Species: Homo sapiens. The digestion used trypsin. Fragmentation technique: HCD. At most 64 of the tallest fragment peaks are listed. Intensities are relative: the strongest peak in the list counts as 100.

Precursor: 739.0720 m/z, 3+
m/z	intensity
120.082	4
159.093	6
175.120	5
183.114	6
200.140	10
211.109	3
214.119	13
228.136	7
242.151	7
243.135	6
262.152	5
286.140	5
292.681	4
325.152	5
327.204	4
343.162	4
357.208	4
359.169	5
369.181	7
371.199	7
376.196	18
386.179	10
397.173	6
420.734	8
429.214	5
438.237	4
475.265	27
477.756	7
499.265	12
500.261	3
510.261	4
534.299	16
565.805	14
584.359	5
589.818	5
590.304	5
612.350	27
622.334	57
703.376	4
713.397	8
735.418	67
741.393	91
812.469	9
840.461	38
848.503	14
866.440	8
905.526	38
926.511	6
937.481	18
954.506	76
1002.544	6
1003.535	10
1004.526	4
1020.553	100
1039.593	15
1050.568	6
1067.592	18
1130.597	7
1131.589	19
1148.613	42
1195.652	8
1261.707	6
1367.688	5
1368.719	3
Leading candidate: GRGDLLEVNLQN[Deamidated]GILFVNSR
Confidence: 0.99
Modifications: deamidation on N12
Monoisotopic mass: 2214.1757 Da
Precursor error: +8.3 ppm
Bonds covered: 16 of 19
Explained peaks: {"120.082": "immonium F", "175.120": "y1", "200.140": "internal NL-CO", "214.119": "internal VN", "228.136": "internal NL", "242.151": "internal LQ", "243.135": "internal LE", "262.152": "y2", "286.140": "internal GDL", "325.152": "internal EVN-H2O", "327.204": "internal VNL", "343.162": "internal EVN", "359.169": "y3-NH3", "371.199": "b7(2+)", "376.196": "y3", "386.179": "b4", "420.734": "b8(2+)", "475.265": "y4", "477.756": "b9(2+)", "499.265": "b5", "534.299": "b10(2+)", "565.805": "y10-H2O(2+)", "584.359": "a6", "589.818": "b11-NH3(2+)", "612.350": "b6", "622.334": "y5", "713.397": "a7", "735.418": "y6", "741.393": "b7", "812.469": "a8", "840.461": "b8", "848.503": "y7", "905.526": "y8", "926.511": "a9", "937.481": "b9-NH3", "954.506": "b9", "1002.544": "y9-H2O", "1003.535": "y9-NH3", "1020.553": "y9", "1039.593": "a10", "1050.568": "b10-NH3", "1067.592": "b10", "1130.597": "y10-H2O", "1131.589": "y10-NH3", "1148.613": "y10", "1195.652": "b11", "1261.707": "y11", "1367.688": "b13"}